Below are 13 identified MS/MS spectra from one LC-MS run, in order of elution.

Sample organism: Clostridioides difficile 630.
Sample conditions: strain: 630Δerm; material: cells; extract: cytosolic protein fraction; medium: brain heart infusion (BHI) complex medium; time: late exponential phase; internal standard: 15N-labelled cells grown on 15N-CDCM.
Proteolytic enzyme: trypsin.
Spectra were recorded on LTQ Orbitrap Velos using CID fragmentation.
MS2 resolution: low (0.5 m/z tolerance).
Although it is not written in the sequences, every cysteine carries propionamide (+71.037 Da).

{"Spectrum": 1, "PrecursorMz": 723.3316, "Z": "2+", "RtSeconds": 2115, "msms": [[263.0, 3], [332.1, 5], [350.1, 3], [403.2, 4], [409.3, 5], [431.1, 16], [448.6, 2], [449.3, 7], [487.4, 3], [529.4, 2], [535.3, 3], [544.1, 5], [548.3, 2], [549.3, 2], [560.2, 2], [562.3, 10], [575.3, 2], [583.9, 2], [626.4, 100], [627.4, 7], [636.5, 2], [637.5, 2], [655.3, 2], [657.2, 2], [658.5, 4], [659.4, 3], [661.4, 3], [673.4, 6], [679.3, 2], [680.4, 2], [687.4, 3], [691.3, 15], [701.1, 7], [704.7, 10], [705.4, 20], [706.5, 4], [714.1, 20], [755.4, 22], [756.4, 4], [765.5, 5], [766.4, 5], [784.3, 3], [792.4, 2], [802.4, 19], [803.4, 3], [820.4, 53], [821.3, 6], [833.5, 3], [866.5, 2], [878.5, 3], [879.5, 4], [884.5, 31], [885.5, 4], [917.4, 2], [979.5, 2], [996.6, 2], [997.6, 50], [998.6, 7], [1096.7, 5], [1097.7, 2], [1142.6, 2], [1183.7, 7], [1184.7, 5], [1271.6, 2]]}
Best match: DM[Oxidation]SVIEEPPQER [high, 99%]
Fragment annotation:
m/z 263.0: b2
m/z 332.1: b3-H2O
m/z 350.1: b3
m/z 431.1: b4-H2O
m/z 449.3: b4
m/z 529.4: y4
m/z 562.3: b5
m/z 626.4: y5
m/z 627.4: y5 M+1
m/z 673.4: b6-H2O
m/z 691.3: b6
m/z 714.1: precursor-H2O²⁺
m/z 755.4: y6
m/z 756.4: y6 M+1
m/z 792.4: a7
m/z 802.4: b7-H2O
m/z 803.4: b7-H2O M+1
m/z 820.4: b7
m/z 821.3: b7 M+1
m/z 866.5: y7-H2O
m/z 884.5: y7
m/z 885.5: y7 M+1
m/z 917.4: b8
m/z 979.5: y8-H2O
m/z 997.6: y8
m/z 998.6: y8 M+1
m/z 1096.7: y9
m/z 1097.7: y9 M+1
m/z 1142.6: b10
m/z 1183.7: y10
m/z 1184.7: y10 M+1
m/z 1271.6: b11

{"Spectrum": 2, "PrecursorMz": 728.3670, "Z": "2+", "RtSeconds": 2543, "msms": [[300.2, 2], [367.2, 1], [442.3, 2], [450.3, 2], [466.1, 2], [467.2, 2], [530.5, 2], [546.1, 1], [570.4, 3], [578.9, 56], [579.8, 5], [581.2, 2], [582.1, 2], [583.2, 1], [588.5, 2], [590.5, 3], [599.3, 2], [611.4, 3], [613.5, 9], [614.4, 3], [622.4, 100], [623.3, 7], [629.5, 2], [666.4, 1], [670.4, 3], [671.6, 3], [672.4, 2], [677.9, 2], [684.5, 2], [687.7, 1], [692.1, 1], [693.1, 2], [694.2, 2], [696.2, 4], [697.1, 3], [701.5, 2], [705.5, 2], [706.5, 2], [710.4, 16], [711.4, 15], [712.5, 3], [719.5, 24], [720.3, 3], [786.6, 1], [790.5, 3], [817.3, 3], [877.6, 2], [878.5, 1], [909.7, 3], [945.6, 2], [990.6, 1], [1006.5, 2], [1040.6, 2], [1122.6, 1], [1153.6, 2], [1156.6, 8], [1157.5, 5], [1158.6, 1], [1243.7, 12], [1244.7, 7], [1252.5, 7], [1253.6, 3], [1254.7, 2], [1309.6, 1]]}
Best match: IVSPNQM[Oxidation]GYFVGK [high, 99%]
Fragment annotation:
m/z 450.3: y4
m/z 578.9: y10²⁺
m/z 611.4: a6
m/z 613.5: y5 or y11-H2O²⁺
m/z 622.4: y11²⁺
m/z 670.4: y6
m/z 719.5: precursor-H2O²⁺
m/z 817.3: y7
m/z 1006.5: b9
m/z 1153.6: b10
m/z 1156.6: y10
m/z 1157.5: y10 M+1
m/z 1243.7: y11
m/z 1244.7: y11 M+1
m/z 1252.5: b11
m/z 1253.6: b11 M+1

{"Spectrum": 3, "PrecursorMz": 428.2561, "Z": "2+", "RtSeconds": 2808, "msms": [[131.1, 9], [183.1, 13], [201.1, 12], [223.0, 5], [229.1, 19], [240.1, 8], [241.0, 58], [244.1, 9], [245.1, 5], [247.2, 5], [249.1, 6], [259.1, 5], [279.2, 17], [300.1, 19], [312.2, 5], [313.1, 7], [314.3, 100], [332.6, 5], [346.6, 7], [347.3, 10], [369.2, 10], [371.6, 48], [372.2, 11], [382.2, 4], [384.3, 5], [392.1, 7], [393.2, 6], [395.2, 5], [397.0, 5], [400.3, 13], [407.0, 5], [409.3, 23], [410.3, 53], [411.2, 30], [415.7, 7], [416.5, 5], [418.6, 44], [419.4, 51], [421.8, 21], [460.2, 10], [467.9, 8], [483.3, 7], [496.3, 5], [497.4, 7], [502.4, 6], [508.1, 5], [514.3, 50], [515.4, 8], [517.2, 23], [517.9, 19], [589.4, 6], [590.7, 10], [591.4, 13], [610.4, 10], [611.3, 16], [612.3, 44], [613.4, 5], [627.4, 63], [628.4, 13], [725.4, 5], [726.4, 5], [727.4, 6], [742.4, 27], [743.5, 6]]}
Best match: LDINRPK [high, 99%]
Fragment annotation:
m/z 201.1: a2
m/z 229.1: b2
m/z 244.1: y2
m/z 314.3: a3
m/z 371.6: y6²⁺
m/z 382.2: y3-H2O
m/z 400.3: y3
m/z 419.4: precursor-H2O²⁺
m/z 496.3: y4-H2O
m/z 497.4: y4-NH3
m/z 514.3: y4
m/z 515.4: y4 M+1
m/z 610.4: y5-NH3
m/z 612.3: b5
m/z 613.4: b5 M+1
m/z 627.4: y5
m/z 628.4: y5 M+1
m/z 725.4: y6-NH3
m/z 742.4: y6
m/z 743.5: y6 M+1

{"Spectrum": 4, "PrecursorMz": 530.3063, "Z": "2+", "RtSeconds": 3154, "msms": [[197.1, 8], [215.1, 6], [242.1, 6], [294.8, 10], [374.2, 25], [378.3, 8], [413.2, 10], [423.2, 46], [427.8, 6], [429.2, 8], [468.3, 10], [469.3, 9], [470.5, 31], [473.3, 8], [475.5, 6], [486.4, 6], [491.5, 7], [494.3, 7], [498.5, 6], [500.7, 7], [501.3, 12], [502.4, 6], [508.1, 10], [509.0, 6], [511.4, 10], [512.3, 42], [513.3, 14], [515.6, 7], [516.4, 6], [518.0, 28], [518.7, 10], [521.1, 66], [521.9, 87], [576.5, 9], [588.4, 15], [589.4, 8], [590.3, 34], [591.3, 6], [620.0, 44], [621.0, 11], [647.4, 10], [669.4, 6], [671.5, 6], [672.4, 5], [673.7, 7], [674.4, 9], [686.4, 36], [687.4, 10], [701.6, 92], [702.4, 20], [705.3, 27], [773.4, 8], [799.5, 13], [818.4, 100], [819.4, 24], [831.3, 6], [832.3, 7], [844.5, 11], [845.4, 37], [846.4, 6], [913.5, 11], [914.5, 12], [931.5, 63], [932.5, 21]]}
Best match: KILDTDINK [high, 99%]
Fragment annotation:
m/z 242.1: b2
m/z 374.2: y3
m/z 470.5: b4
m/z 521.1: precursor-H2O²⁺
m/z 590.3: y5
m/z 591.3: y5 M+1
m/z 669.4: b6-NH3
m/z 686.4: b6
m/z 687.4: b6 M+1
m/z 705.3: y6
m/z 799.5: b7
m/z 818.4: y7
m/z 819.4: y7 M+1
m/z 913.5: b8
m/z 914.5: y8-NH3
m/z 931.5: y8
m/z 932.5: y8 M+1

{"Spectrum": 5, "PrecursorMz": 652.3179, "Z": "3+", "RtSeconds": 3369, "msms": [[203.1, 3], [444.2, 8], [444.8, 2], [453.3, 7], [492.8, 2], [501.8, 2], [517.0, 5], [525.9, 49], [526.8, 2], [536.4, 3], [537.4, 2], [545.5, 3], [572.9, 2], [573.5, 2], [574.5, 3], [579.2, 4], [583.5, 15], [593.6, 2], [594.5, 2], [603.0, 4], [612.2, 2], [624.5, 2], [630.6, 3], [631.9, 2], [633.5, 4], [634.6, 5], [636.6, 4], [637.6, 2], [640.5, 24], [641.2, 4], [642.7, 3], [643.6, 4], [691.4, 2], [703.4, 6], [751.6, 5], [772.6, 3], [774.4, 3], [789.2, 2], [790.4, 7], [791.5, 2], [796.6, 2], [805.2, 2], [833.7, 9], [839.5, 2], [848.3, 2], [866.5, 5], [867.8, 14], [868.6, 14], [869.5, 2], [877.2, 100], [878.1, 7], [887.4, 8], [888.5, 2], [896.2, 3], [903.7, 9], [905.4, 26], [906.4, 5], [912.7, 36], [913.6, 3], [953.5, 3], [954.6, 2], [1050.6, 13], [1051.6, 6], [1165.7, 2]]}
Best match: MASGDKTVDPSDNTYILK [high, 99%]
Fragment annotation:
m/z 203.1: b2
m/z 444.2: b5-H2O or b9-H2O²⁺
m/z 453.3: b9²⁺
m/z 525.9: y9²⁺
m/z 536.4: y4
m/z 545.5: b11²⁺
m/z 583.5: y10²⁺
m/z 691.4: b7
m/z 751.6: y6
m/z 790.4: b8
m/z 791.5: b8 M+1
m/z 833.7: y15²⁺
m/z 866.5: y7
m/z 877.2: y16²⁺
m/z 887.4: b9-H2O
m/z 903.7: y17-H2O²⁺
m/z 905.4: b9
m/z 906.4: b9 M+1
m/z 912.7: y17²⁺
m/z 953.5: y8
m/z 954.6: y8 M+1
m/z 1050.6: y9
m/z 1051.6: y9 M+1
m/z 1165.7: y10

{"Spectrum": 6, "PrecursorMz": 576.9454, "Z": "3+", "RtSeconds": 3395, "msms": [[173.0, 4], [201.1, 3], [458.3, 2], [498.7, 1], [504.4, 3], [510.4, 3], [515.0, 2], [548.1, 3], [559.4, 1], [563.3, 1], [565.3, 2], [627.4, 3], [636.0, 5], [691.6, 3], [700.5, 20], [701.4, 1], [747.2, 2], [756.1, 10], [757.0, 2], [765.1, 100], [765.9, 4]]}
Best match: SLEEQNLNDHMTGIK [fairly high, 90%]
Fragment annotation:
m/z 173.0: a2
m/z 201.1: b2
m/z 458.3: y8²⁺
m/z 510.4: y13³⁺
m/z 548.1: y14³⁺
m/z 636.0: y11²⁺
m/z 700.5: y12²⁺
m/z 756.1: y13-H2O²⁺
m/z 765.1: y13²⁺

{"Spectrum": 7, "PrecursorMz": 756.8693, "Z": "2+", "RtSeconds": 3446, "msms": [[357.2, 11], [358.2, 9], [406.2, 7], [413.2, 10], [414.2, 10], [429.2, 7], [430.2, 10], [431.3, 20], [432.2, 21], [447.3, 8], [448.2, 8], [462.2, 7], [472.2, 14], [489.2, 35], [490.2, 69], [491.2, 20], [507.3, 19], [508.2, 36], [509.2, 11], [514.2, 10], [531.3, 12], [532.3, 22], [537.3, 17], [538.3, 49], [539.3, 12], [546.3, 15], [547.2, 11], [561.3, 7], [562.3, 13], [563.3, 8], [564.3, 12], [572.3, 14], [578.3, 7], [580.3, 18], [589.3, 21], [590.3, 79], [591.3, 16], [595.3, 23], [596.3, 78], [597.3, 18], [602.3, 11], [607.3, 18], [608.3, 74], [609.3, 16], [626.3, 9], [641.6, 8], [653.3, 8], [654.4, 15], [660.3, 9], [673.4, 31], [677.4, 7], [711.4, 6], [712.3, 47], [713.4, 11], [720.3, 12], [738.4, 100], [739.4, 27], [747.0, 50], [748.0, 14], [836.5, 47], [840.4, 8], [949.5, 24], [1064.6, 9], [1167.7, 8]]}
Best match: YGNNDLYADNILK [high, 99%]
Fragment annotation:
m/z 431.3: b4-H2O
m/z 432.2: b4-NH3
m/z 546.3: b5-H2O
m/z 564.3: b5
m/z 590.3: y10²⁺
m/z 602.3: y5
m/z 660.3: b6-NH3
m/z 673.4: y6
m/z 677.4: b6
m/z 836.5: y7
m/z 840.4: b7
m/z 949.5: y8
m/z 1064.6: y9

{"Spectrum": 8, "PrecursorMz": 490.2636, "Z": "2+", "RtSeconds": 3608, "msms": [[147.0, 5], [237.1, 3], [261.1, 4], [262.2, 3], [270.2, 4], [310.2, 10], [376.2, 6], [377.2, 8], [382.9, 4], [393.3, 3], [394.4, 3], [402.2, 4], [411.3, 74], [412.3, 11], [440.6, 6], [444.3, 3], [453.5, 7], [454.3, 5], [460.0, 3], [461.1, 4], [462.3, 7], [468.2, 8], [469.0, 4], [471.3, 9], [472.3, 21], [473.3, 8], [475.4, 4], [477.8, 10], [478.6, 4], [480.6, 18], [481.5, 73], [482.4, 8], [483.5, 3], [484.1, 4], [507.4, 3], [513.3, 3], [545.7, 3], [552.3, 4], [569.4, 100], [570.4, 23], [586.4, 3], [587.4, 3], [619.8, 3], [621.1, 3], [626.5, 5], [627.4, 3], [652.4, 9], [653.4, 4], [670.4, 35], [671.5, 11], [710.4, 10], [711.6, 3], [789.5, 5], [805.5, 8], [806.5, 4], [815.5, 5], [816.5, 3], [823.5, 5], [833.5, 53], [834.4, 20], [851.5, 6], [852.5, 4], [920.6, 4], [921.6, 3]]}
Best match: RLPSDTYK [high, 99%]
Fragment annotation:
m/z 270.2: b2
m/z 310.2: y2
m/z 393.3: y3-H2O
m/z 411.3: y3
m/z 412.3: y3 M+1
m/z 481.5: precursor-H2O²⁺
m/z 552.3: b5-NH3
m/z 569.4: b5
m/z 570.4: b5 M+1
m/z 652.4: b6-H2O
m/z 670.4: b6
m/z 671.5: b6 M+1
m/z 710.4: y6
m/z 711.6: y6 M+1
m/z 805.5: y7-H2O or a7
m/z 815.5: b7-H2O
m/z 823.5: y7
m/z 833.5: b7
m/z 834.4: b7 M+1

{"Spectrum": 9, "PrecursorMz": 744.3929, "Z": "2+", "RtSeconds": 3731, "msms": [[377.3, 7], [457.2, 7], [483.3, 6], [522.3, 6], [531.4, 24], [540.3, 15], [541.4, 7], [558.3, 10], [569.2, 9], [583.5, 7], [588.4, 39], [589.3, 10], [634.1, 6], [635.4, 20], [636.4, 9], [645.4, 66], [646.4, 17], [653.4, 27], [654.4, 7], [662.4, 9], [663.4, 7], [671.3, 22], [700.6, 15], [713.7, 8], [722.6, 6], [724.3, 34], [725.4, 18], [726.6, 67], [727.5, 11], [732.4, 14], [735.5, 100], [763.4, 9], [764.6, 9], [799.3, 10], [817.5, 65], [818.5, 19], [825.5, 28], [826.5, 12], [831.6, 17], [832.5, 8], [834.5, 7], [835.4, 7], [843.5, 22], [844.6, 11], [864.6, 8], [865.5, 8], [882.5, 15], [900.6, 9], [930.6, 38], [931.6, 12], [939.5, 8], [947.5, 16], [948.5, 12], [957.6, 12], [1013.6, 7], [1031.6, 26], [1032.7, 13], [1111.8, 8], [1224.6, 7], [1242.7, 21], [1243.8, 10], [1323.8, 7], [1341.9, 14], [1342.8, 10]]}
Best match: EVDLTLATGGPGMVK [high, 99%]
Fragment annotation:
m/z 377.3: y3
m/z 457.2: b4
m/z 531.4: y5
m/z 540.3: b5-H2O
m/z 558.3: b5
m/z 588.4: y6
m/z 589.3: y6 M+1
m/z 645.4: y7
m/z 646.4: y7 M+1
m/z 653.4: b6-H2O
m/z 671.3: b6
m/z 735.5: precursor-H2O²⁺
m/z 817.5: y9
m/z 818.5: y9 M+1
m/z 825.5: b8-H2O
m/z 826.5: b8-H2O M+1
m/z 843.5: b8
m/z 844.6: b8 M+1
m/z 882.5: b9-H2O
m/z 900.6: b9
m/z 930.6: y10
m/z 931.6: y10 M+1
m/z 939.5: b10-H2O
m/z 957.6: b10
m/z 1013.6: y11-H2O
m/z 1031.6: y11
m/z 1032.7: y11 M+1
m/z 1111.8: b12
m/z 1224.6: b13-H2O
m/z 1242.7: b13 or y13-NH3
m/z 1323.8: b14-H2O

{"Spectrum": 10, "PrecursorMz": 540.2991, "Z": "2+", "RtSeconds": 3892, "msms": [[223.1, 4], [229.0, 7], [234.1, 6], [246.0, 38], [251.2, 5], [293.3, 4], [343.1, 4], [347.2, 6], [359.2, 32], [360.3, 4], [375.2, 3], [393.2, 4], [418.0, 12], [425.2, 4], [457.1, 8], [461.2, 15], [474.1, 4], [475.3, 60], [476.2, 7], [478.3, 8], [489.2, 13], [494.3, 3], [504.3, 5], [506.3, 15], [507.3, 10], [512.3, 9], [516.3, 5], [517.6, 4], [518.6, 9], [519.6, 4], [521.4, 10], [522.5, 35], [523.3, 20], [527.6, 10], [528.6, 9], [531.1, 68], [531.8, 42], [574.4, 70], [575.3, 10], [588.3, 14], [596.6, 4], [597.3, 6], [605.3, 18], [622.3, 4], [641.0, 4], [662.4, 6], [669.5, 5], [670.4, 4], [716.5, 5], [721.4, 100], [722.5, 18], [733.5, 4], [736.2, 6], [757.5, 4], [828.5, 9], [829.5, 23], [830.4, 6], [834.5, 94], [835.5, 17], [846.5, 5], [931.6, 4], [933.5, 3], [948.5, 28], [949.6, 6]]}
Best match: MNLFVGALSK [high, 99%]
Fragment annotation:
m/z 229.0: b2-NH3
m/z 234.1: y2
m/z 246.0: b2
m/z 347.2: y3
m/z 359.2: b3
m/z 360.3: b3 M+1
m/z 418.0: y8²⁺
m/z 475.3: y5
m/z 476.2: y5 M+1
m/z 478.3: a4
m/z 489.2: b4-NH3
m/z 506.3: b4
m/z 531.1: precursor-H2O²⁺
m/z 574.4: y6
m/z 575.3: y6 M+1
m/z 588.3: b5-NH3
m/z 605.3: b5
m/z 662.4: b6
m/z 721.4: y7
m/z 722.5: y7 M+1
m/z 733.5: b7
m/z 829.5: b8-NH3
m/z 830.4: b8-NH3 M+1
m/z 834.5: y8
m/z 835.5: y8 M+1
m/z 846.5: b8
m/z 931.6: y9-NH3
m/z 933.5: b9
m/z 948.5: y9
m/z 949.6: y9 M+1

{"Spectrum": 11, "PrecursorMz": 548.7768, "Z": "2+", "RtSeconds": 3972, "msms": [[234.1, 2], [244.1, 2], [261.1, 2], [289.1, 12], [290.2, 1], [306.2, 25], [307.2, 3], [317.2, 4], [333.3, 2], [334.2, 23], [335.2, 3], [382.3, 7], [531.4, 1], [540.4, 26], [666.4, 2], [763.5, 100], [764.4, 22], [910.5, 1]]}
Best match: WFPSFVGEK [high, 99%]
Fragment annotation:
m/z 306.2: a2
m/z 317.2: b2-NH3
m/z 333.3: y3
m/z 334.2: b2
m/z 382.3: y7²⁺
m/z 666.4: y6
m/z 763.5: y7
m/z 910.5: y8

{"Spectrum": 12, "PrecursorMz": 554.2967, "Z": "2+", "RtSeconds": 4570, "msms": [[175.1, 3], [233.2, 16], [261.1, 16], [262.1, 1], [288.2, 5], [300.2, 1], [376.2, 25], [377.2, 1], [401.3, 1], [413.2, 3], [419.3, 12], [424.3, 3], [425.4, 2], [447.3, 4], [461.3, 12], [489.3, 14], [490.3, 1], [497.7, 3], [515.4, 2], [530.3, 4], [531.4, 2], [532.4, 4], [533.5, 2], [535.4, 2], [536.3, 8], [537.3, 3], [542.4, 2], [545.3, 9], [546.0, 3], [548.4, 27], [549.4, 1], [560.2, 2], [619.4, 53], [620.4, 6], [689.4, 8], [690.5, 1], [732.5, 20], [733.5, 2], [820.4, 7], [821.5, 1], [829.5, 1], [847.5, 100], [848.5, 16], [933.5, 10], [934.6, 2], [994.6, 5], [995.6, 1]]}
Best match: LFDLAEMIR [high, 99%]
Fragment annotation:
m/z 175.1: y1
m/z 233.2: a2
m/z 261.1: b2
m/z 288.2: y2
m/z 376.2: b3
m/z 377.2: b3 M+1
m/z 419.3: y3
m/z 424.3: y7²⁺
m/z 461.3: a4
m/z 489.3: b4
m/z 490.3: b4 M+1
m/z 497.7: y8²⁺
m/z 530.3: y4-H2O
m/z 532.4: a5
m/z 542.4: b5-H2O
m/z 545.3: precursor-H2O²⁺
m/z 548.4: y4
m/z 549.4: y4 M+1
m/z 560.2: b5
m/z 619.4: y5
m/z 620.4: y5 M+1
m/z 689.4: b6
m/z 690.5: b6 M+1
m/z 732.5: y6
m/z 733.5: y6 M+1
m/z 820.4: b7
m/z 821.5: b7 M+1
m/z 847.5: y7
m/z 848.5: y7 M+1
m/z 933.5: b8
m/z 934.6: b8 M+1
m/z 994.6: y8
m/z 995.6: y8 M+1

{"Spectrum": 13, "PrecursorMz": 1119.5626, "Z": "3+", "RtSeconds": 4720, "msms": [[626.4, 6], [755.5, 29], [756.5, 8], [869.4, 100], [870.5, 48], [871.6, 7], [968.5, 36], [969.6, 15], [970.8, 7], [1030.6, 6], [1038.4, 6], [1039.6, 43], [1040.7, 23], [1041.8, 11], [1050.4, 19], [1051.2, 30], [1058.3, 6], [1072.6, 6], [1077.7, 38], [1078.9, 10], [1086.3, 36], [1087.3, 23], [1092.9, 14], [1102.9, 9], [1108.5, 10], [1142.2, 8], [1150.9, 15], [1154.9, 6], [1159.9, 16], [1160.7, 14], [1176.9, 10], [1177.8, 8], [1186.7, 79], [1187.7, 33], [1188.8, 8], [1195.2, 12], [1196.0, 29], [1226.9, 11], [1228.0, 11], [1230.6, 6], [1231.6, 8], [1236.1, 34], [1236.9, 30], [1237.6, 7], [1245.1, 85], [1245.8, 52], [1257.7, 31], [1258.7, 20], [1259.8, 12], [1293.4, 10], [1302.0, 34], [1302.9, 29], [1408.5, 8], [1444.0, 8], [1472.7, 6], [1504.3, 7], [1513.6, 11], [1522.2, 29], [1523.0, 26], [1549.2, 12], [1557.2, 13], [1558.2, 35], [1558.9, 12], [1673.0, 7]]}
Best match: ALVM[Oxidation]KPIDTQLDTELDNWAFAVNPDEVAPK [fairly high, 90%]
Fragment annotation:
m/z 755.5: y7
m/z 756.5: y7 M+1
m/z 869.4: y8
m/z 870.5: y8 M+1
m/z 968.5: y9
m/z 969.6: y9 M+1
m/z 1039.6: y10
m/z 1040.7: y10 M+1
m/z 1058.3: y28³⁺
m/z 1086.3: b19²⁺
m/z 1159.9: b20²⁺
m/z 1186.7: y11 or y21²⁺
m/z 1195.2: b21²⁺
m/z 1226.9: b11
m/z 1228.0: b11 M+1
m/z 1245.1: b22²⁺
m/z 1257.7: y12
m/z 1258.7: y12 M+1
m/z 1302.0: b23²⁺
m/z 1522.2: b27²⁺
m/z 1557.2: b28²⁺
m/z 1673.0: y15